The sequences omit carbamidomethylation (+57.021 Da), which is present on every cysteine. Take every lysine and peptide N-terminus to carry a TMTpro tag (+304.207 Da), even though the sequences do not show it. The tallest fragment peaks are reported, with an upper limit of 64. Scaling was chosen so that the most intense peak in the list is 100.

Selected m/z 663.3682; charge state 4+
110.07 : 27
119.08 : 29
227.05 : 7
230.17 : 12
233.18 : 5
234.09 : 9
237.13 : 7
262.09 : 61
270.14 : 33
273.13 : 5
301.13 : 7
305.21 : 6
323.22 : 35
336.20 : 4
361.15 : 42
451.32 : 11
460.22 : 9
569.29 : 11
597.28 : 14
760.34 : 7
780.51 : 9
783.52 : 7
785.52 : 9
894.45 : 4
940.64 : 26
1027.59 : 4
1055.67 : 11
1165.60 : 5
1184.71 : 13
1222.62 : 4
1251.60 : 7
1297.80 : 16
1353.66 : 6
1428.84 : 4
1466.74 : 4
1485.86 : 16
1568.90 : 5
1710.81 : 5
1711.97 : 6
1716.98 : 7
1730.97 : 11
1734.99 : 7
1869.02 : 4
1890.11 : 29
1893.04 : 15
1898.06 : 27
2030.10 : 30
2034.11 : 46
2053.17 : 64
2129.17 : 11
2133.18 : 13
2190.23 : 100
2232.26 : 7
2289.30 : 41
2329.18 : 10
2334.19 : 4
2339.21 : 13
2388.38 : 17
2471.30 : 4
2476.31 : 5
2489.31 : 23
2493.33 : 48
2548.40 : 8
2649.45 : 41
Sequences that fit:
#1 TCVVHYTGMLEDGKK (confidence 0.90)
Molecular formula: C98[13C]21H195N23[15N]6O33S2
Intensity explained: 15%
Cleavages seen: 7 of 14
Protein match: Peptidyl-prolyl cis-trans isomerase FKBP1A (Fkbp1a, Q62658)
Location: 22-36
Cleavage: one end was not made by the enzyme
Identified fragments: 451.32: y1; 940.64: y3; 1055.67: y4; 1184.71: y5; 1297.80: y6; 1428.84: y7; 1485.86: y8; 1165.60: b7; 1222.62: b8; 1353.66: b9; 1466.74: b10; 1710.81: b12; 1568.90: y9-H2O; 1869.02: y11-H2O; 110.07: immonium H; 305.21: cleaved tag

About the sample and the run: Sample source (organism): Rattus norvegicus. Sample details: material: hippocampus; time: young adult (8 weeks old at start); tmt mix: ethanol gavage and water gavage rats; fraction: 7. The protease here was trypsin. Spectra were acquired on Q Exactive HF.